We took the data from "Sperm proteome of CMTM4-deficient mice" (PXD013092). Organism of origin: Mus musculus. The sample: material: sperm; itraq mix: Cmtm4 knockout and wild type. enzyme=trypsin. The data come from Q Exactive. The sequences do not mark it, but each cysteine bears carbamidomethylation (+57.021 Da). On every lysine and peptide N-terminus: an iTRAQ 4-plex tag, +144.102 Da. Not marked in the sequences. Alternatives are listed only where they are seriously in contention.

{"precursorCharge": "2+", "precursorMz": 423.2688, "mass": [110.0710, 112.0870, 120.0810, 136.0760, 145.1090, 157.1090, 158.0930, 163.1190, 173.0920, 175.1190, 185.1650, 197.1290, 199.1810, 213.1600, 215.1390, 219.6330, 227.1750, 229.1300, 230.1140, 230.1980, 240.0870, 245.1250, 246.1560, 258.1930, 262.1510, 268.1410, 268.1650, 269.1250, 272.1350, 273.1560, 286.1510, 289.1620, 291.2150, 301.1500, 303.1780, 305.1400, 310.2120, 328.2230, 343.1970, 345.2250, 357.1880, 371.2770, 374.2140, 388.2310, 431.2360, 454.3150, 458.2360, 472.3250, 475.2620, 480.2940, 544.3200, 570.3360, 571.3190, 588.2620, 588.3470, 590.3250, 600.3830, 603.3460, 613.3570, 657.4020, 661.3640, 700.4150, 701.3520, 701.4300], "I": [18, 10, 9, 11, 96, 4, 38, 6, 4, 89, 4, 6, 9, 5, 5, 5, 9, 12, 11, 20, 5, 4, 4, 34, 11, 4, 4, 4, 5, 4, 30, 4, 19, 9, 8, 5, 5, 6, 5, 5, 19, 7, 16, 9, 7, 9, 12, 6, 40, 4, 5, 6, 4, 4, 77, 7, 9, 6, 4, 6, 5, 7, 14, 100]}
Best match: LTLAGAR
P(correct): 70%
Other candidates: LLTAGAR, probability 25%
The peaks leave doubt about the order of one residue pair.
Neutral mass: 844.523 Da
Marked peaks (best match): immonium R-NH3 at 112.0870 | cleaved tag at 145.1090 | y1-H2O at 157.1090 | y1-NH3 at 158.0930 | y1 at 175.1190 | internal TL-H2O at 197.1290 | internal TL at 215.1390 | y2-NH3 at 229.1300 | a1 at 230.1980 | y2 at 246.1560 | b1 at 258.1930 | y3-NH3 at 286.1510 | y3 at 303.1780 | internal TLAG at 343.1970 | y4-NH3 at 357.1880 | y4 at 374.2140 | b3-H2O at 454.3150 | b3 at 472.3250 | y6-H2O at 570.3360 | y6-NH3 at 571.3190 | y6 at 588.3470 | b5 at 600.3830